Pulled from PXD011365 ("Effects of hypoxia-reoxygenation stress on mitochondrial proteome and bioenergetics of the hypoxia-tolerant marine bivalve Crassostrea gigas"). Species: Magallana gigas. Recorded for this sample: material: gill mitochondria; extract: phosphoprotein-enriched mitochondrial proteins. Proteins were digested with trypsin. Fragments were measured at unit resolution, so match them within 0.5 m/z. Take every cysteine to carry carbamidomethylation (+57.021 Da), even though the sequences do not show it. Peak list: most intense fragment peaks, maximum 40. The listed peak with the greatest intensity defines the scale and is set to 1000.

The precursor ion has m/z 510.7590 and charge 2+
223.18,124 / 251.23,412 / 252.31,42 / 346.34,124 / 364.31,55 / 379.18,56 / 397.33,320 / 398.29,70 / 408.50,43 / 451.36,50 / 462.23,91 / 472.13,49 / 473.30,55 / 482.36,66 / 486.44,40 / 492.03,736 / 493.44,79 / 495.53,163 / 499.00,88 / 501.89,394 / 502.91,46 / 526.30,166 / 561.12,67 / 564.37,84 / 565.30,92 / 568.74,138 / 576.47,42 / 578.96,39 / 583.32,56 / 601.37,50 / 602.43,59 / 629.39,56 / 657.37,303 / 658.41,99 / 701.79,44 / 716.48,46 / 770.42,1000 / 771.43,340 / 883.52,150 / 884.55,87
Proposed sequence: HLLMYMGR
Chance of being right: 99%
Modifications: none; Elemental formula: C45H73N13O10S2; Monoisotopic mass: 1019.5045 Da; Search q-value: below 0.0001; Source protein: 2-oxoglutarate dehydrogenase, mitochondrial (CGI_10019543, K1PL35); Location: 915-922
Matched peaks: a2 = 223.18, b2 = 251.23, b3-H2O = 346.34, b3 = 364.31, b4 = 495.53, prec-H2O^2 = 501.89, y4 = 526.30, y5 = 657.37, b5 = 658.41, y6 = 770.42, y6 13C = 771.43, y7 = 883.52, y7 13C = 884.55